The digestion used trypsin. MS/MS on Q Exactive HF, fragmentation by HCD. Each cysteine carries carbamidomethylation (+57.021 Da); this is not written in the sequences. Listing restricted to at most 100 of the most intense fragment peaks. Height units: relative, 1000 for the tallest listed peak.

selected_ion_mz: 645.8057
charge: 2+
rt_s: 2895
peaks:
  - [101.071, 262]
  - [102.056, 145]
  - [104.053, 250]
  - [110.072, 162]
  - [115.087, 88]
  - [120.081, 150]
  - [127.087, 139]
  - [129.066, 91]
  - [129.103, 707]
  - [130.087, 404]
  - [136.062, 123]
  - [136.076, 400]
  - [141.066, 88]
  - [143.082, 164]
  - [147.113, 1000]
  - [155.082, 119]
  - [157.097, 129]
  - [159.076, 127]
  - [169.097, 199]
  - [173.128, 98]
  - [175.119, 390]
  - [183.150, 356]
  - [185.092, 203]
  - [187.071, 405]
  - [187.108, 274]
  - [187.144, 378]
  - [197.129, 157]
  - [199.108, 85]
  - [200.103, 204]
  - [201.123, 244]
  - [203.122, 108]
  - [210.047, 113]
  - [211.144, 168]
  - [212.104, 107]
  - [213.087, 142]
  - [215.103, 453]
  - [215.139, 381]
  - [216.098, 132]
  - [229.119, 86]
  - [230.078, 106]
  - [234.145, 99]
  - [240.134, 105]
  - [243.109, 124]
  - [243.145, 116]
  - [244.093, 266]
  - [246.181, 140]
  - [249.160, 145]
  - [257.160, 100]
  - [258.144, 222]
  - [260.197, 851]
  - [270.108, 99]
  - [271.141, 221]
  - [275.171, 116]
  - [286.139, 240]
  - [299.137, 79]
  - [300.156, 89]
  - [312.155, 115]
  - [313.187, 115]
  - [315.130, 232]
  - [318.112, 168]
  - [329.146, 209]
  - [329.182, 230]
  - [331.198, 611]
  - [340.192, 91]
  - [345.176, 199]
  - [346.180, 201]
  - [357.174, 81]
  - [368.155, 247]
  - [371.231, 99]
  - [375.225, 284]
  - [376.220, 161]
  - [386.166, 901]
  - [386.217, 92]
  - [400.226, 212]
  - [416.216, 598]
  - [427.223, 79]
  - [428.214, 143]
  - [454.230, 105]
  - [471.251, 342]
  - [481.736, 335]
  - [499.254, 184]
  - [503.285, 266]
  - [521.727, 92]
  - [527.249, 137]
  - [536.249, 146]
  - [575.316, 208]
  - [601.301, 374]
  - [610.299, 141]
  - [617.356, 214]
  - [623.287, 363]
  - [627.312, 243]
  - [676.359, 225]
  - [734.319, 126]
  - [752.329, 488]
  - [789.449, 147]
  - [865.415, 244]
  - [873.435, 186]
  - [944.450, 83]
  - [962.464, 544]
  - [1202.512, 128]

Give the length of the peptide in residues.
Its length is 11 residues.

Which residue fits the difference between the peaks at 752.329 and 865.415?
That is a gap of 113.086, so it matches leucine or isoleucine (L/I) (residue mass 113.084).

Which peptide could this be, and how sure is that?
VDNPIESCTQK (very high, 99%)

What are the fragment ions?
147.11 is y1+, 275.17 is y2+, 376.22 is y3+, 536.25 is y4+, 623.29 is y5+, 752.33 is y6+, 865.42 is y7+, 962.46 is y8+, 481.74 is y8++, 215.10 is b2+, 329.15 is b3+, 129.10 is y1-H2O+, 130.09 is y1-NH3+, 257.16 is y2-H2O+, 258.14 is y2-NH3+, 734.32 is y6-H2O+, 368.16 is y6-NH3++, 944.45 is y8-H2O+, 187.11 is a2+, 427.22 is int. PIES, 454.23 is int. NPIE, 101.07 is imm(Q), 102.06 is imm(E)

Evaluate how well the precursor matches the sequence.
m/z (calc) = 645.8034; error = +3.6 ppm.

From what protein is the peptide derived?
Aspartate--tRNA ligase, cytoplasmic (dars-1, Q03577, Caenorhabditis elegans), residues 147 to 157.

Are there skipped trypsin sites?
No missed cleavages.

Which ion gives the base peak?
What appears at m/z 147.113 is y1+, namely the last residue (K), charge 1+.